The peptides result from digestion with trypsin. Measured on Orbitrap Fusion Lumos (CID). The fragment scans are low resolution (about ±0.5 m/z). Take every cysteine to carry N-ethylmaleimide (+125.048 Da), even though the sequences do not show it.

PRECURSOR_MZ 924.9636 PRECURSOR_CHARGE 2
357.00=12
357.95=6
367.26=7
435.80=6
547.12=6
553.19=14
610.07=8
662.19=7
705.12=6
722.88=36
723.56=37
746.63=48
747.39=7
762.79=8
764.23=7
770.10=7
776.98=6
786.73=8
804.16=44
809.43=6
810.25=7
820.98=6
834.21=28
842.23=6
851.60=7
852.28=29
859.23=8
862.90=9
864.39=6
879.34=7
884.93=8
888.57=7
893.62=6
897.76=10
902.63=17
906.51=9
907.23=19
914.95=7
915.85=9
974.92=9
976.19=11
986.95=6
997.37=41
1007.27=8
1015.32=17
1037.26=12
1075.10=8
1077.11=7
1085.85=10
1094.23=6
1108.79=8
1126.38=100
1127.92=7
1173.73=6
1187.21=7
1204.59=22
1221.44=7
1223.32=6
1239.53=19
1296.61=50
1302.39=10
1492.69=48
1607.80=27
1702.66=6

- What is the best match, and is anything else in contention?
  IQDPVGIEYGDDSLTVK
ID confidence: confident, 99%

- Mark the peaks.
  1126.38 -> y10; 1296.61 -> y12; 746.63 -> y14(2+); 1492.69 -> y14; 804.16 -> y15(2+); 997.37 -> y9; 723.56 -> b7; 852.28 -> b8; 834.21 -> y8; 1607.80 -> y15; 1239.53 -> y11; 1015.32 -> b9; 553.19 -> b5; 357.00 -> b3; 1302.39 -> b12; 915.85 -> p-H2O(2+); 610.07 -> b6; 662.19 -> y6; 1221.44 -> y11-H2O; 705.12 -> b7-H2O; 547.12 -> y5; 1702.66 -> b16

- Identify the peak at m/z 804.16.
  m/z: 804.16 | Ion: y15(2+) | Description: the last 15 residues (DPVGIEYGDDSLTVK), charge 2+

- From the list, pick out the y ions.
  y5, y6, y8, y9, y10, y11, y12, y14 and y15.

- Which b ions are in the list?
  b3, b5, b6, b7, b8, b9, b12 and b16.